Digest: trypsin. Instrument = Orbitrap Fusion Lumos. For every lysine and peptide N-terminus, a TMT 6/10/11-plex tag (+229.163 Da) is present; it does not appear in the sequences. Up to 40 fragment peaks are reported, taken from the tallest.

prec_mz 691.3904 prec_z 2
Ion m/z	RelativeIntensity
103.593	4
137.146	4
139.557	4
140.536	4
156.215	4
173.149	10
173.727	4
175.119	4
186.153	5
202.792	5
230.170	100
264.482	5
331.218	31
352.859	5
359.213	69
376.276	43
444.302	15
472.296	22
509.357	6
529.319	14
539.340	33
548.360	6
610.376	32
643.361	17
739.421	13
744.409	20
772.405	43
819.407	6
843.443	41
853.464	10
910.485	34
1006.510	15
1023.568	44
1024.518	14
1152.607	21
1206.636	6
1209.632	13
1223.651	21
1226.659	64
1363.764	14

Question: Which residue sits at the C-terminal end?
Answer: Lysine (K)

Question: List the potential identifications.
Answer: ELGNEAYK
Probability: 99%

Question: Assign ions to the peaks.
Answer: 230.170: intact tag, 331.218: a1, 359.213: b1, 376.276: y1, 444.302: a2, 472.296: b2, 529.319: b3, 539.340: y2, 610.376: y3, 643.361: b4, 739.421: y4, 744.409: a5, 772.405: b5, 843.443: b6, 853.464: y5, 910.485: y6, 1006.510: b7, 1023.568: y7